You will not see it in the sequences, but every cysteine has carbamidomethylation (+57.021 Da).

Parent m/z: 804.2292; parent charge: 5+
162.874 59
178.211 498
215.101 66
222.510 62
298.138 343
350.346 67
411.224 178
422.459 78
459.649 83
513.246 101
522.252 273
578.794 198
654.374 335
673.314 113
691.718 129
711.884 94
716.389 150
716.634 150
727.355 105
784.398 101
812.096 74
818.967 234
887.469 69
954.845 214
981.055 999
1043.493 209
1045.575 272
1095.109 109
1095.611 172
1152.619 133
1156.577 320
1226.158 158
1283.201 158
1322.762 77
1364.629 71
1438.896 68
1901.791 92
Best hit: TPAGKTDGSVELPAELFDVEPNIALMHQVVTAQLAAKR (confidence 0.60)
Marked peaks: 818.967 (y15 2+); 981.055 (y18 2+); 654.374 (y18 3+); 1045.575 (y19 2+); 1095.109 (y20 2+); 1152.619 (y21 2+); 1226.158 (y22 2+); 1043.493 (b11); 522.252 (b11 2+); 1156.577 (b12); 578.794 (b12 2+); 727.355 (b15 2+); 513.246 (b11-H2O 2+); 215.101 (DV internal); 298.138 (PAE internal); 411.224 (ELPA internal); 673.314 (PAELFD internal); 1095.611 (y20 2+ isotope)

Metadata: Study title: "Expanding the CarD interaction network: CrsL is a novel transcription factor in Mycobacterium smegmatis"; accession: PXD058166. Material from Mycolicibacterium smegmatis was analysed. Sample details: material: cells; genotype: CarD-FLAG; treatment: anhydrotetracycline induction; dose: 1 ng/mL anhydrotetracycline; time: exponential phase (6 h); medium: Middlebrook 7H9 with 0.2% glycerol and 0.05% Tween 80; extract: anti-FLAG immunoprecipitation eluate. The proteins underwent trypsin digestion. Mass spectrometer Orbitrap Fusion Lumos, fragmentation HCD.